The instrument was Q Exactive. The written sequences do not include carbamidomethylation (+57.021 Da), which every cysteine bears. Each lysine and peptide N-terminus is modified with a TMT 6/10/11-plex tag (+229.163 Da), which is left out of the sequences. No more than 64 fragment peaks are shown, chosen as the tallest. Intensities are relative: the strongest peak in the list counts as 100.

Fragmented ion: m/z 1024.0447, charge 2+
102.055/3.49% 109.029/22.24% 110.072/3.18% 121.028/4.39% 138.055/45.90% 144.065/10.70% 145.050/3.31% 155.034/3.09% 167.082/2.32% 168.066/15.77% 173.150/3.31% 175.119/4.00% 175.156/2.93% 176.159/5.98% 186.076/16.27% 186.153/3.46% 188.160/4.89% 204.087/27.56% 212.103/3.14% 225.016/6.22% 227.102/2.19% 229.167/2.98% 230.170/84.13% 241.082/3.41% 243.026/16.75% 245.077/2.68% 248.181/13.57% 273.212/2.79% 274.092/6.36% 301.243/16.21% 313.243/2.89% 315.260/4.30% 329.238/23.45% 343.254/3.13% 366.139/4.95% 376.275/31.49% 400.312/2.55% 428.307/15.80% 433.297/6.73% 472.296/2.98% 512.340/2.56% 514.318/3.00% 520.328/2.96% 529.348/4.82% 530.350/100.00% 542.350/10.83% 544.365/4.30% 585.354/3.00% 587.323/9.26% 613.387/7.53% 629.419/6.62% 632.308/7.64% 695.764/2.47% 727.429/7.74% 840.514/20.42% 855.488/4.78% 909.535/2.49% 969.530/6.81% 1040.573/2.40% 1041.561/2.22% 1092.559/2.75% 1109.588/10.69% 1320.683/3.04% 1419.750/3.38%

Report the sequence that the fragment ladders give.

Neutral precursor mass: 2046.075 Da, from m/z 1024.0447 at charge 2+.

Reading from the C-terminal end, the y series starts at water plus a proton (19.018):
y1 376.275: +357.257 = K(+229.16)
y2 433.297: +57.022 = G
y3 530.350: +97.053 = P
y4 629.419: +99.069 = V
y6 840.514: +211.095 = a gap that may be N + P (this step gives no order)
Final y -> MH+: 1206.57 = an unassigned stretch

From a start of one proton (1.007), the b ions read from the N-terminal end:
b1 329.238: +328.231 = V with the terminal +229.16
b2 428.307: +99.069 = V
b3 542.350: +114.043 = N
b4 613.387: +71.037 = A
b5 727.429: +114.042 = N
b6 855.488: +128.059 = Q
b7 969.530: +114.042 = N
b8 1040.573: +71.043 = A

b 1040.573 plus y 840.514 differs from the neutral mass plus two protons by 167.00 = S(+79.97)

Combined: VVNANQNAS[Phospho][211.095 Da]VPGK. These steps give only the mass of each gap.

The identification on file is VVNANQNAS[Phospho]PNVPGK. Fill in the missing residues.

The gap of 211.095 is PN, calculated 211.096.
Whole peptide: calculated 2046.066 Da, measured 2046.075.

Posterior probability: 99%
Peak assignments:
internal PN: 212.103
intact tag: 230.170
a1: 301.243
b1: 329.238
y1: 376.275
a2: 400.312
b2: 428.307
y2: 433.297
y3-H2O: 512.340
y3: 530.350
b3: 542.350
b4: 613.387
y4: 629.419
b5: 727.429
y6: 840.514
b6: 855.488
y7-H3PO4: 909.535
b7: 969.530
b8: 1040.573
b8 M+1: 1041.561
b9-H3PO4: 1109.588
b12-H3PO4: 1419.750